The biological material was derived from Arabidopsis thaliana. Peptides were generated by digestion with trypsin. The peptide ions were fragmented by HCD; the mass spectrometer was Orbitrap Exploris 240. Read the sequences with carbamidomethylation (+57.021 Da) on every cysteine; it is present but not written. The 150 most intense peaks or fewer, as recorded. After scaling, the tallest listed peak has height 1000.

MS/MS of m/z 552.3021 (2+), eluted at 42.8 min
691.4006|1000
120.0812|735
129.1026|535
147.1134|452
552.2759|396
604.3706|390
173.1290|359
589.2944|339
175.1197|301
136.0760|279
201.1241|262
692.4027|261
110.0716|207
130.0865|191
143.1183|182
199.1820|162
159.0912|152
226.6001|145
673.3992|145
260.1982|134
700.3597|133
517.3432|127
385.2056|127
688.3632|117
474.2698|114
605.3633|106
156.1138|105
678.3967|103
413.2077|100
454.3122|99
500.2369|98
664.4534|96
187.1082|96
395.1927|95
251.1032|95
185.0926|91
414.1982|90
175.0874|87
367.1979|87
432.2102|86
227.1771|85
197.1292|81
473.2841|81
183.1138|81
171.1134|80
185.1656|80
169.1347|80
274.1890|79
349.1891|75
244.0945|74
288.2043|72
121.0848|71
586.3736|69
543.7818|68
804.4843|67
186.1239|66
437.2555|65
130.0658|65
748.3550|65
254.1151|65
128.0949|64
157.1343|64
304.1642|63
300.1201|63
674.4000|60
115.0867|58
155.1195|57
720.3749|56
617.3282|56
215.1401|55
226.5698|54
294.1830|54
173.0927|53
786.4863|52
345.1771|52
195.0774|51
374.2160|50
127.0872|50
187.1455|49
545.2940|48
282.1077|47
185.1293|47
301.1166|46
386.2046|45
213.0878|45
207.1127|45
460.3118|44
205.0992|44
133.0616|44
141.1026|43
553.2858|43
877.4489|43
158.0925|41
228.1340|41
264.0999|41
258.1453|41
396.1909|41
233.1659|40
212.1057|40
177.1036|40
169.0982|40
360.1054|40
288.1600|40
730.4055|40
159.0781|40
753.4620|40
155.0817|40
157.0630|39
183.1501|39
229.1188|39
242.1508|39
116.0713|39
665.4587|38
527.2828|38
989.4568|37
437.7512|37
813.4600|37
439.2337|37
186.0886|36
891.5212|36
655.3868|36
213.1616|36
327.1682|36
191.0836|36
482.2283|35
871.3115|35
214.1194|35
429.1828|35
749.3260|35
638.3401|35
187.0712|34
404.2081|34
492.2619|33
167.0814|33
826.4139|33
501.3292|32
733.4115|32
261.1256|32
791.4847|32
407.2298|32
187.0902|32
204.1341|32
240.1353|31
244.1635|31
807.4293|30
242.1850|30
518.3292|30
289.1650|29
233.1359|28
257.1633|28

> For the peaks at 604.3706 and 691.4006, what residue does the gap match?
A difference of 87.0300 is observed; it matches serine (S), residue mass 87.0320.

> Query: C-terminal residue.
Lysine (K)

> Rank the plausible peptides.
1) [Gln->pyro-Glu]-QTSLSSGSLIK (firm, 99%)

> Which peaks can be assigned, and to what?
- y1-H2O, 129.1026
- y1-NH3, 130.0865
- y1, 147.1134
- a2, 185.0926
- b2-H2O, 195.0774
- b2, 213.0878
- internal-GSL-H2O, 240.1353
- y2-H2O, 242.1850
- internal-GSL, 258.1453
- y2, 260.1982
- b3-H2O, 282.1077
- b3, 300.1201
- internal-LSSG, 345.1771
- b4-H2O, 395.1927
- b4, 413.2077
- y9-H2O 2+, 437.2555
- y9-NH3 2+, 437.7512
- y4, 460.3118
- b5-H2O, 482.2283
- b5, 500.2369
- y6, 604.3706
- y7, 691.4006
- y7 isotope, 692.4027
- y8, 804.4843
- y9, 891.5212

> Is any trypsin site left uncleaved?
No site was missed.

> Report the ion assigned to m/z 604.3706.
Assignment for m/z 604.3706: y6, i.e. the last 6 residues (SGSLIK), charge 1+.